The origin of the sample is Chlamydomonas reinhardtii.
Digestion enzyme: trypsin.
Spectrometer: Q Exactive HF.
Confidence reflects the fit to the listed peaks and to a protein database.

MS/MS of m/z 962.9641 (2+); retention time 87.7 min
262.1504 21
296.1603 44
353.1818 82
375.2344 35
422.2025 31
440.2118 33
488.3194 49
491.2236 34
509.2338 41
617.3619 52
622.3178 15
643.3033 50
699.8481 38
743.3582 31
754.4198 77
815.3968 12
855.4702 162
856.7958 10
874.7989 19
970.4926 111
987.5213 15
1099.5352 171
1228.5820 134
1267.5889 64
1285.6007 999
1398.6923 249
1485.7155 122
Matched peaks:
* 262.1504 = y2
* 296.1603 = b3
* 353.1818 = b4
* 375.2344 = y3
* 422.2025 = b5-H2O
* 440.2118 = b5
* 488.3194 = y4
* 509.2338 = b6-H2O
* 617.3619 = y5
* 622.3178 = b7-H2O
* 643.3033 = y11++
* 699.8481 = y12++
* 743.3582 = y13++
* 754.4198 = y6
* 815.3968 = y15++
* 855.4702 = y7
* 970.4926 = y8
* 1099.5352 = y9
* 1228.5820 = y10
* 1267.5889 = y11-H2O
* 1285.6007 = y11
* 1398.6923 = y12
* 1485.7155 = y13
Assignment: (pyro)-QLAGSSLGEEDTHEIISR (high)
Modifications: cyclisation to pyroglutamate on the N-terminus; Calculated monoisotopic mass: 1923.9174 Da; Bonds covered: 14 of 17; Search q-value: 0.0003; From protein: EF-hand domain-containing protein (CHLRE_15g641250v5, A8JHJ4); Protein's organism: Chlamydomonas reinhardtii; Residues whose order the peaks leave open: Q1-A3, S17-R18